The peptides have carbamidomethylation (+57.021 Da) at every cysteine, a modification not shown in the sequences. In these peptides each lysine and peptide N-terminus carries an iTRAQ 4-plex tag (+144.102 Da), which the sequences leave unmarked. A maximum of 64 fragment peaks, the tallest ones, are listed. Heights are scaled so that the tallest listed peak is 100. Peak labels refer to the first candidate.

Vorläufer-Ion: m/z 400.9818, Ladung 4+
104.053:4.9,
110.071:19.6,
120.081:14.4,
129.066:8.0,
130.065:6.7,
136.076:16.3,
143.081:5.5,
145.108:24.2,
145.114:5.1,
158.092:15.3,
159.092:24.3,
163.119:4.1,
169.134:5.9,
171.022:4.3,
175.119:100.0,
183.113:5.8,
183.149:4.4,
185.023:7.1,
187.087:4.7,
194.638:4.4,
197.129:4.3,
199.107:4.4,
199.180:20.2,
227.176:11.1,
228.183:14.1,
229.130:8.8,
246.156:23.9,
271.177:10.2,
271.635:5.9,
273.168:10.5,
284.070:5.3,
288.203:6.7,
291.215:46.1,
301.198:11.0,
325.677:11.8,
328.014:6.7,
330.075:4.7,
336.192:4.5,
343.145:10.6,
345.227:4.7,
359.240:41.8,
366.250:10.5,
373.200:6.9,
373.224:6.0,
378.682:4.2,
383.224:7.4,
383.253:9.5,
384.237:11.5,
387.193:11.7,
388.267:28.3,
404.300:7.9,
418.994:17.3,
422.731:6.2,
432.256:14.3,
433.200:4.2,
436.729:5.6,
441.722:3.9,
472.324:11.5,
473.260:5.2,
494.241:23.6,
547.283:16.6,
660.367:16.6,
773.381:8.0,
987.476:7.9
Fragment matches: 291.215 -> y1 +K | 388.267 -> y2 +P | 194.638 -> y2++ | 473.260 -> b3 +GRD | 773.381 -> b5 +WN | 387.193 -> b5++ | 436.729 -> b6++ +V | 987.476 -> b7 +D | 494.241 -> b7++ | 378.682 -> b5-NH3++ | 159.092 -> immonium W | 145.108 -> tag ion
Best match: GRDWNVDLIPK (prob. 0.99)
Modifications: only the fixed ones
Explained intensity: 24%
Bonds covered: 6 of 10
Neutral mass: 1599.898 Da
Order not fixed by the main ion series: G1-D3, W4-N5

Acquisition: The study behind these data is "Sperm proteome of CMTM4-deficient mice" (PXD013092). Organism: Mus musculus. Sample details: material: sperm; itraq mix: Cmtm4 knockout and wild type. Protease: trypsin. Data acquired on Q Exactive.